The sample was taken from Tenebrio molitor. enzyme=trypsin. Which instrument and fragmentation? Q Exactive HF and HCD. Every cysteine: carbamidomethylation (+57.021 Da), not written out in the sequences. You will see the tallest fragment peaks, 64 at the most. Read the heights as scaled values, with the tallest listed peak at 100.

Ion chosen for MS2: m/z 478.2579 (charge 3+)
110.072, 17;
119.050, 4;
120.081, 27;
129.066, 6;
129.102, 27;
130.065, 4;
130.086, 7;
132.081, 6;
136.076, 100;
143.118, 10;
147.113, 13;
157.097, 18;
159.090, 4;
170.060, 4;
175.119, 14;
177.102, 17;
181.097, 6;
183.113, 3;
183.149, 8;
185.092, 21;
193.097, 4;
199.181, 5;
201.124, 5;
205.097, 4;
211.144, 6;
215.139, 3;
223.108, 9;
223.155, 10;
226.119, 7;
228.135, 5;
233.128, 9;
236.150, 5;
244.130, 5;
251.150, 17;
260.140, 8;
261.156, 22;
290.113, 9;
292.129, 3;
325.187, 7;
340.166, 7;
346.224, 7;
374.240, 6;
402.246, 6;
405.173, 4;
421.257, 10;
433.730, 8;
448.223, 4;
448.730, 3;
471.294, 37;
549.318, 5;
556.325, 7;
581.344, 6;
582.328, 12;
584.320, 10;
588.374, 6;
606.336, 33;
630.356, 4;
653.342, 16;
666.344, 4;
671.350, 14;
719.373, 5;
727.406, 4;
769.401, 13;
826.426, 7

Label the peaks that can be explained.
- y1, 147.113
- y2, 261.156
- y3, 374.240
- y4, 471.294
- y4²⁺, 236.150
- b2, 251.150
- b4, 421.257
- b5, 584.320
- b6, 671.350
- y1-H2O, 129.102
- y1-NH3, 130.086
- y2-NH3, 244.130
- y5-NH3, 582.328
- b3-H2O, 346.224
- b6-H2O, 653.342
- a2, 223.155
- a5, 556.325
- int PL-CO, 183.149
- int PL, 211.144
- int QP, 226.119
- int LN, 228.135
- int YQ, 292.129
- int PLN, 325.187
- H immonium, 110.072
- Y immonium, 136.076

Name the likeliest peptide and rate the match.
HLLGYSYQPLNK (confidence 0.99)

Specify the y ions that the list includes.
y1, y2, y3 and y4.